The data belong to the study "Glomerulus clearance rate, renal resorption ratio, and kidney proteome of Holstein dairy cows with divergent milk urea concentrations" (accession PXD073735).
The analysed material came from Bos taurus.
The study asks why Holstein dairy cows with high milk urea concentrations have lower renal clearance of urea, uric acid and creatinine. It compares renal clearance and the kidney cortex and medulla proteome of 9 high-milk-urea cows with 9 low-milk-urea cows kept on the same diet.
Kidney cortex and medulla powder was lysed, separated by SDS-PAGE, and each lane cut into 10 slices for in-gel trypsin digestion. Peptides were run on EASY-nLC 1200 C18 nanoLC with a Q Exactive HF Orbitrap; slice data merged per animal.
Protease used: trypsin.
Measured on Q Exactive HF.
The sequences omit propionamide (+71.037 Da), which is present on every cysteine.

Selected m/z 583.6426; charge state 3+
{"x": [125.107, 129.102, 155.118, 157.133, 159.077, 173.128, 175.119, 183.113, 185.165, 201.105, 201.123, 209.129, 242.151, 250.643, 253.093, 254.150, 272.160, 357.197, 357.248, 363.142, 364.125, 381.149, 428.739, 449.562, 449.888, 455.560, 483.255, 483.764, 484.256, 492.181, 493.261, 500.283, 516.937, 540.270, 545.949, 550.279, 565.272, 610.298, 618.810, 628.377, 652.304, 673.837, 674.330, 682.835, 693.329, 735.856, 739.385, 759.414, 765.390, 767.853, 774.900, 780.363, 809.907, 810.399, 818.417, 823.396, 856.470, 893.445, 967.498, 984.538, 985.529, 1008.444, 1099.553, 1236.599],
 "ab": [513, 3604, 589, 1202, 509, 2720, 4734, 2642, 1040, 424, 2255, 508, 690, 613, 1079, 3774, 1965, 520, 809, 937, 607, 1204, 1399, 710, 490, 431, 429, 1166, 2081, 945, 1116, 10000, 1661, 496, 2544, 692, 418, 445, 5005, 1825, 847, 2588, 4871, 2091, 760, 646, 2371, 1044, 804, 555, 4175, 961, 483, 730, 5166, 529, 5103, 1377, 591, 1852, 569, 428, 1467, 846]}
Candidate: LSAIQHDQPMKPLDR
Confidence: 99%
Modified residues: none
Calculated monoisotopic mass: 1747.9039 Da
Intensity explained: 77%
Bonds covered: 12 of 14
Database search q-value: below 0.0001
Precursor neutral mass: 1747.906 Da
Fragment ions:
159.077,int(SA)
173.128,a2
175.119,y1
183.113,b2-H2O
201.123,b2
242.151,int(IQ)
250.643,y4^2+
253.093,int(HD)
254.150,b3-H2O
272.160,b3
357.197,int(PMK)
381.149,int(QHD)
428.739,y7^2+
483.255,y4-NH3
483.764,y8-H2O^2+
484.256,y8-NH3^2+
500.283,y4
516.937,y13^3+
545.949,y14^3+
550.279,y9^2+
610.298,y10-NH3^2+
618.810,y10^2+
628.377,y5
674.330,y11-NH3^2+
682.835,y11^2+
739.385,y12^2+
759.414,y6
765.390,b7
774.900,y13^2+
809.907,y14-NH3^2+
818.417,y14^2+
856.470,y7
893.445,b8
967.498,y8-NH3
984.538,y8
1099.553,y9